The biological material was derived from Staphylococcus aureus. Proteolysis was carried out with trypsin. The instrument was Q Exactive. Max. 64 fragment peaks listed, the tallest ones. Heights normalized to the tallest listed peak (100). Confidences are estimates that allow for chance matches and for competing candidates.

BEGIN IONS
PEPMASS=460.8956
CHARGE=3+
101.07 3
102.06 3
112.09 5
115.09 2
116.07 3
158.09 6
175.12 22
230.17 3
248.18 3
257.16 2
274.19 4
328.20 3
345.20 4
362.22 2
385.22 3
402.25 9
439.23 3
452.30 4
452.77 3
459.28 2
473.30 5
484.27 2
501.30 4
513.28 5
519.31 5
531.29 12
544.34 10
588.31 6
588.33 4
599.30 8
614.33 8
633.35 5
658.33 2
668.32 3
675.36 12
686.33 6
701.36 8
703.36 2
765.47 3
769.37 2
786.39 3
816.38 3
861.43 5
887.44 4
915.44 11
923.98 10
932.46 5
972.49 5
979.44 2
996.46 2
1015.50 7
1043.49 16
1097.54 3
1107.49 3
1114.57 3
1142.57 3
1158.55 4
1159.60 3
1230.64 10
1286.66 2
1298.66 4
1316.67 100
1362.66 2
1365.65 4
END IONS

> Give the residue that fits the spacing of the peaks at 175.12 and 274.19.
Observed difference: 99.07. Matching residue: valine (V). Residue mass: 99.07.

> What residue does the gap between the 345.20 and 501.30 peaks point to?
A difference of 156.10 is observed; it matches arginine (R), residue mass 156.10.

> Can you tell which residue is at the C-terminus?
Arginine (R).

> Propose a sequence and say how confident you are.
[TMT6plex]-DRDSM[Oxidation]EQVR - 99%

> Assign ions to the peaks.
* 175.12 = y1 +R
* 274.19 = y2 +V
* 402.25 = y3 +Q
* 531.29 = y4 +E
* 345.20 = b1 +[TMT6plex]-D
* 501.30 = b2 +R
* 703.36 = b4 +DS
* 979.44 = b6 +M[Oxidation]E
* 1107.49 = b7 +Q
* 158.09 = y1-17
* 257.16 = y2-17
* 385.22 = y3-17
* 513.28 = y4-18
* 614.33 = y5-64
* 701.36 = y6-64
* 816.38 = y7-64
* 972.49 = y8-64
* 484.27 = b2-17
* 599.30 = b3-17
* 686.33 = b4-17
* 786.39 = b5-64
* 915.44 = b6-64
* 1043.49 = b7-64
* 1142.57 = b8-64
* 473.30 = a2
* 588.33 = a3
* 675.36 = a4
* 101.07 = immonium Q
* 102.06 = immonium E
* 112.09 = immonium R-17
* 230.17 = cleaved tag

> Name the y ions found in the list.
y1, y2, y3 and y4.

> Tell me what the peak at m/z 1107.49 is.
The peak at m/z 1107.49 is assigned to b7, which represents the first 7 residues (DRDSMEQ), charge 1+.

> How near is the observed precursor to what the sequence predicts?
The calculated value is m/z 460.8961, and the resulting error is -1.2 ppm.